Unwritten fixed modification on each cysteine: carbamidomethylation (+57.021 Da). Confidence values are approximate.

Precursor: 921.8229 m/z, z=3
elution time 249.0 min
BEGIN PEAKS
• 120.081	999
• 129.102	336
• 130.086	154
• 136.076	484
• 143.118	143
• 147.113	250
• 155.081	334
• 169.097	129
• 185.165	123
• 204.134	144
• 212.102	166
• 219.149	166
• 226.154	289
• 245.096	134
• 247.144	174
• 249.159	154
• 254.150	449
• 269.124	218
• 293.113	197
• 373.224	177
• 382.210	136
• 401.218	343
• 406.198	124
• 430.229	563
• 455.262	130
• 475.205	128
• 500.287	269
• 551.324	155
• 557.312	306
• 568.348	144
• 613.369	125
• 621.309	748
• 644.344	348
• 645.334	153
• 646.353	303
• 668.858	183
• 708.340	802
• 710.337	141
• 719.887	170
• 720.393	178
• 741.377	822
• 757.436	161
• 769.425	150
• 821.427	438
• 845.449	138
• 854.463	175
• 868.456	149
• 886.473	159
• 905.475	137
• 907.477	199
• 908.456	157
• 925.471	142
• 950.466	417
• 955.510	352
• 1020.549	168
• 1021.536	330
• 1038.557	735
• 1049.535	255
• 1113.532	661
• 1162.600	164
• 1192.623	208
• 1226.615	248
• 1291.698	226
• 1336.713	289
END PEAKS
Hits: {"VANGLLGDQGLPGVFVLYELSPM(ox)MVK": "55%", "VANGLLGDQGLPGVFVLYELSPMM(ox)VK": "40%"}
The fragments leave the site open.
Protein match: Endoplasmic reticulum-Golgi intermediate compartment protein 3 (ERGIC3, Q9Y282)
Residues: 308-333
Precursor neutral mass: 2762.447 Da
Fragment assignments, assuming the first:
ion	m/z
y(1)	147.113
y(5)	621.309
y(6)	708.340
y(7)	821.427
y(8)	950.466
y(9)	1113.532
y(10)	1226.615
b(5)	455.262
b(6)	568.348
b(9)	868.456
b(10)	925.471
b(11)	1038.557
b(13)	1192.623
b(14)	1291.698
y(1)-H2O	129.102
y(1)-NH3	130.086
y(5)-CH4SO	557.312
y(6)-CH4SO	644.344
y(8)-CH4SO	886.473
y(9)-CH4SO	1049.535
b(6)-NH3	551.324
b(10)-NH3	908.456
b(11)-H2O	1020.549
b(11)-NH3	1021.536
a(2)	143.118
PG internal	155.081
VF-CO internal	219.149
PM(ox) internal	245.096
VF internal	247.144
PGV internal	254.150
YE internal	293.113
PGVF internal	401.218
LYE internal	406.198
PM(ox)MV internal	475.205
PGVFV internal	500.287
PGVFVL internal	613.369
immonium F	120.081
immonium Y	136.076

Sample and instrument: Species: Homo sapiens. Sample details: material: cell line; strain: OVCA433. The digestion used trypsin. Method used for fragmentation: HCD.